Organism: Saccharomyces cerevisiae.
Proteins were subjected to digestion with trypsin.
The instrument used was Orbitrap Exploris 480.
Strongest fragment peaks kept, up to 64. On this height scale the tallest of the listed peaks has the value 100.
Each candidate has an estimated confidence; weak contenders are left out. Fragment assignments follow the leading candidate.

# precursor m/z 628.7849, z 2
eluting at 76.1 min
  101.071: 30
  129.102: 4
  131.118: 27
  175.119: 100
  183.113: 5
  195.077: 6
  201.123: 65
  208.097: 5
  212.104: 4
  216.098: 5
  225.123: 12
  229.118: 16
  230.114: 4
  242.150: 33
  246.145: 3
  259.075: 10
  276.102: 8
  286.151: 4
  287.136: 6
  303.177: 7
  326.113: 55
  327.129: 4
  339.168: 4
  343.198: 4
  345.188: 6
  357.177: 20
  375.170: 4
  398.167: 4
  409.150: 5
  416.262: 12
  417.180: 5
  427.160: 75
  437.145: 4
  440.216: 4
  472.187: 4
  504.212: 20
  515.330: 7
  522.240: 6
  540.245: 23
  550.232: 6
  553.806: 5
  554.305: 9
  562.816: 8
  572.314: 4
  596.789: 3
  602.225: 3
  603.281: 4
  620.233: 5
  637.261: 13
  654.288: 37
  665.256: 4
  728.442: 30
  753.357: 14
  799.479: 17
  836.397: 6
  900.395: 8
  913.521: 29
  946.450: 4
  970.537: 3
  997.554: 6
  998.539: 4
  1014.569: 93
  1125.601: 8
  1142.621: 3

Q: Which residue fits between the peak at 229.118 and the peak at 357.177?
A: They sit 128.059 apart, and that matches glutamine (Q) (residue mass 128.059).

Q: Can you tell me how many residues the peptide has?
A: Residues: 10.

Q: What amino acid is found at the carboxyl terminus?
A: R, arginine.

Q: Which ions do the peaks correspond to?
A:
- 175.12: y(1)
- 326.11: y(2)
- 427.16: y(3)
- 540.25: y(4)
- 654.29: y(5)
- 753.36: y(6)
- 900.40: y(7)
- 229.12: b(2)
- 357.18: b(3)
- 504.21: b(4)
- 603.28: b(5)
- 409.15: y(3)-H2O
- 637.26: y(5)-NH3
- 836.40: y(7)-CH4SO
- 339.17: b(3)-H2O
- 440.22: b(4)-CH4SO
- 201.12: a(2)
- 596.79: parent-CH4SO²⁺
- 242.15: LQ internal
- 276.10: QM[Oxidation] internal
- 375.17: QM[Oxidation]V internal
- 101.07: immonium Q

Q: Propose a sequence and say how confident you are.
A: DLQM[Oxidation]VNITC[Trioxidation]R (confidence 0.90)